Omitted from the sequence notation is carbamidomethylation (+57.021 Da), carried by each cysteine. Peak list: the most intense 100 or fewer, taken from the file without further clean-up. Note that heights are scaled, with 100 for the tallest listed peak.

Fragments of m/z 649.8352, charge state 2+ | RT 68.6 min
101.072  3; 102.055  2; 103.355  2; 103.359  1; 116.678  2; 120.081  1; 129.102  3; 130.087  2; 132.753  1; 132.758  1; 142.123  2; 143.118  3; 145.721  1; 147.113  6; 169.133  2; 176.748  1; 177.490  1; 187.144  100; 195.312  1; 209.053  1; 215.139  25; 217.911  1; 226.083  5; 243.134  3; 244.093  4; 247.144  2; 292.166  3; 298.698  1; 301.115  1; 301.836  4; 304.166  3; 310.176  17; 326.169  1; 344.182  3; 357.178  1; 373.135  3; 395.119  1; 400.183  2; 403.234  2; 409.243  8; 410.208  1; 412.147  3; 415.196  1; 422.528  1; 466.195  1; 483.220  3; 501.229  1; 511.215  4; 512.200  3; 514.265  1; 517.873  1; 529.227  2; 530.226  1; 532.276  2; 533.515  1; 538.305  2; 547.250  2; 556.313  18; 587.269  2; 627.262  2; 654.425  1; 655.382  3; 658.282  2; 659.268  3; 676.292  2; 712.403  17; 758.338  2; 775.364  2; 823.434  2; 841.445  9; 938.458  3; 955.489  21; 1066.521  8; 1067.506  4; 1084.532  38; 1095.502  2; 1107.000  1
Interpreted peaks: y1 at 147.113 | y2 at 310.176 | y3 at 409.243 | y4 at 556.313 | y5 at 655.382 | y6 at 712.403 | y7 at 841.445 | y8 at 955.489 | y9 at 1084.532 | b2 at 215.139 | b3 at 344.182 | b5 at 587.269 | y1-H2O at 129.102 | y1-NH3 at 130.087 | y2-H2O at 292.166 | y4-H2O at 538.305 | y7-H2O at 823.434 | y8-NH3 at 938.458 | y9-H2O at 1066.521 | y9-NH3 at 1067.506 | b3-H2O at 326.169 | b6-NH3 at 627.262 | a2 at 187.144 | EN-H2O internal at 226.083 | LE internal at 243.134 | EN internal at 244.093 | VF internal at 247.144 | NEG internal at 301.115 | GVF internal at 304.166 | LEN internal at 357.178 | ENE internal at 373.135 | NEGV internal at 400.183 | GVFV internal at 403.234 | FVY internal at 410.208 | immonium E at 102.055 | immonium F at 120.081
Call: TLENEGVFVYK [99%]
PTMs: none
Error: +0.3 ppm
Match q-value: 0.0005
Neutral mass: 1297.656 Da
Order taken from the database: T1-L2

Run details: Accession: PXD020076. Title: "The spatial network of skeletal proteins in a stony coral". The biological source of the sample is Stylophora pistillata. Conditions of this sample: material: skeleton (cleaned skeletal powder); treatment: BS3 cross-linking; extract: EDTA-soluble skeletal organic matrix. Protease: trypsin. Instrument for these spectra: Q Exactive HF.